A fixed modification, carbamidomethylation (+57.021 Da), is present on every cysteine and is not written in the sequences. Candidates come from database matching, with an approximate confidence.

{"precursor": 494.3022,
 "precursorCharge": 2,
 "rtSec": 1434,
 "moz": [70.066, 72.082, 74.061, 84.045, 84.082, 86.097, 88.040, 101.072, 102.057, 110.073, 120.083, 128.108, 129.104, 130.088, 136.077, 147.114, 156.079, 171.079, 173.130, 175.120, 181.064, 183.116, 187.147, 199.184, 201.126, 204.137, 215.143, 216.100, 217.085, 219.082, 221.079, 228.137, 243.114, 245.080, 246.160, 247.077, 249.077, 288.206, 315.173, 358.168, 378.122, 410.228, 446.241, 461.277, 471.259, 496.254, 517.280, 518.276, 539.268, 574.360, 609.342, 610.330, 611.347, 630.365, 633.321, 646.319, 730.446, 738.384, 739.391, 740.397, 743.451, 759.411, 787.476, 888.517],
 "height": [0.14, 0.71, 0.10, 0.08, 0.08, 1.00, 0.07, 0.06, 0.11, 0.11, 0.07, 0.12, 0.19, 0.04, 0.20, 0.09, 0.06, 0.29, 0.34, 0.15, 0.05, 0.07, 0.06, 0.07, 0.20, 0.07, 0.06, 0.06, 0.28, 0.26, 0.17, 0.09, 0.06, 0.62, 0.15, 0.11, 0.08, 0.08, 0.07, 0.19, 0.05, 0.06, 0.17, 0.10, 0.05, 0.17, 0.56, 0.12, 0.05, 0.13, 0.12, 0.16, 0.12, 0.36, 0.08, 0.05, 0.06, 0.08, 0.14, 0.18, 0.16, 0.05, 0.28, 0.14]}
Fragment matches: 72.082 [imm(V)], 74.061 [imm(T)], 84.082 [imm(K-NH3)], 86.097 [imm(L/I)], 129.104 [y1-H2O], 130.088 [y1-NH3], 147.114 [y1], 173.130 [a2], 183.116 [b2-H2O], 201.126 [b2], 204.137 [y2], 216.100 [int(TGG)], 228.137 [int(GIG)], 315.173 [b4], 461.277 [y5], 574.360 [y6], 730.446 [y8], 787.476 [y9], 888.517 [y10]
Ranking:
1) VTGGVISGIGK - 0.95
PTMs: none; Chemical formula: C43H78N12O14; Matched intensity: 37%; Cleavages seen: 8 of 10; Cleavage: one end was not made by the enzyme

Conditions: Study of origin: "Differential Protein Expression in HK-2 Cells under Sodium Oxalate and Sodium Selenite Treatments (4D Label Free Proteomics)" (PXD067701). Sample from Homo sapiens. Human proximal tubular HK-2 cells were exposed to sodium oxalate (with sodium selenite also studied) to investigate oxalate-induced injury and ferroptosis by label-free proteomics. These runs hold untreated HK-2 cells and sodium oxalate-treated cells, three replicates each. The proteins underwent trypsin digestion. Which instrument and fragmentation? Q Exactive and HCD.